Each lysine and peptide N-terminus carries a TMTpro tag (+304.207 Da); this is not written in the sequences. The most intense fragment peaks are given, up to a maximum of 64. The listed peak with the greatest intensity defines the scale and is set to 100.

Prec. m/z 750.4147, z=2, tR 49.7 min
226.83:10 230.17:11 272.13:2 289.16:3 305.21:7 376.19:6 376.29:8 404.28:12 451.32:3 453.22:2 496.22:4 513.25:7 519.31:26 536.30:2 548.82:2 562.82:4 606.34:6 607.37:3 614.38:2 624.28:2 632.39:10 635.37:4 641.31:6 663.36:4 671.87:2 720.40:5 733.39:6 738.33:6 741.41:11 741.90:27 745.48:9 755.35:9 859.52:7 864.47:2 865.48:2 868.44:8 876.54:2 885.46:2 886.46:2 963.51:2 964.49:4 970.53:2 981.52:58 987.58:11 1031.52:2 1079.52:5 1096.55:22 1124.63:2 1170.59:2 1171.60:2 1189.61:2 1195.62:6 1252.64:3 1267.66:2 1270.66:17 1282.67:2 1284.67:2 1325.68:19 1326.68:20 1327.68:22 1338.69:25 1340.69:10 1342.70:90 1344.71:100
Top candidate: VDLLNQHSNR (99%)
PTMs: only the fixed ones; Formula: C57[13C]7H107N19[15N]2O20; Cleavages seen: 9 of 9; Observed mass: 1498.815 Da; Order not fixed by the main ion series: none
Fragment annotation: y2 = 289.16 | y3 = 376.19 | y4 = 513.25 | y5 = 641.31 | y6 = 755.35 | y7 = 868.44 | y8 = 981.52 | y9 = 1096.55 | b1 = 404.28 | b2 = 519.31 | b3 = 632.39 | b4 = 745.48 | b5 = 859.52 | b6 = 987.58 | b7 = 1124.63 | b7++ = 562.82 | b8++ = 606.34 | b9++ = 663.36 | y2-NH3 = 272.13 | y4-NH3 = 496.22 | y5-NH3 = 624.28 | y6-NH3 = 738.33 | y8-H2O = 963.51 | y8-NH3 = 964.49 | y9-NH3 = 1079.52 | b3-H2O = 614.38 | a1 = 376.29 | p-H2O++ = 741.41 | p-NH3++ = 741.90 | cleaved tag = 305.21

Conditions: Peptides were generated by digestion with trypsin. The measurements were made on Orbitrap Fusion Lumos.